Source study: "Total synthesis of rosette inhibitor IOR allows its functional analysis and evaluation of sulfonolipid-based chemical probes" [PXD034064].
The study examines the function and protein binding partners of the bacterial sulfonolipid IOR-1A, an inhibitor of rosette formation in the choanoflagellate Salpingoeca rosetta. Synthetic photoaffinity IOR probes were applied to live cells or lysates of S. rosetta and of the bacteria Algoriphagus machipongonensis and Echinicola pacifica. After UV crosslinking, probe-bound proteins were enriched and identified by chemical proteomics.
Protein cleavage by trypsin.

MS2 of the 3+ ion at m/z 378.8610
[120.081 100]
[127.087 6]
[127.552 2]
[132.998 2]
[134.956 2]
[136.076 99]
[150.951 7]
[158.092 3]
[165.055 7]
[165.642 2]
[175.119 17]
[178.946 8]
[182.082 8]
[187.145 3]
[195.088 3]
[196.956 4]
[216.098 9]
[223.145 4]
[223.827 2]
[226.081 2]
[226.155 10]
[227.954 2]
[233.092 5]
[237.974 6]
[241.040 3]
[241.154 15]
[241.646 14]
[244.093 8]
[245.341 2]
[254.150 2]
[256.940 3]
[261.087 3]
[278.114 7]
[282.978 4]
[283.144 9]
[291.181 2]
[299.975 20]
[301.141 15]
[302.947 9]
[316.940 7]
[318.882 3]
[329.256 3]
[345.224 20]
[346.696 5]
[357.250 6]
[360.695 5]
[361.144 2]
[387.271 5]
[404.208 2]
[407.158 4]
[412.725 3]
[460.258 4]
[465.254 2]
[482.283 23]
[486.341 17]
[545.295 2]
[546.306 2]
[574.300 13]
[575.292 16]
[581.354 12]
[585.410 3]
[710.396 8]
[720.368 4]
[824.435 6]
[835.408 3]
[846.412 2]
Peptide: FYNEVHGLR
Confidence: 0.99
Formula: C52H75N15O14
Monoisotopic mass: 1133.5618 Da
Precursor mass error: -0.5 ppm
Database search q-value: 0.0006
Assignments:
* 175.119 = y1
* 345.224 = y3
* 482.283 = y4
* 241.646 = y4++
* 581.354 = y5
* 291.181 = y5++
* 710.396 = y6
* 824.435 = y7
* 412.725 = y7++
* 158.092 = y1-NH3
* 465.254 = y4-NH3
* 346.696 = y6-H2O++
* 404.208 = y7-NH3++
* 283.144 = a2
* 195.088 = internal HG
* 216.098 = internal NE-CO
* 226.081 = internal NE-H2O
* 244.093 = internal NE
* 278.114 = internal YN
* 407.158 = internal YNE
* 120.081 = Imm-F
* 136.076 = Imm-Y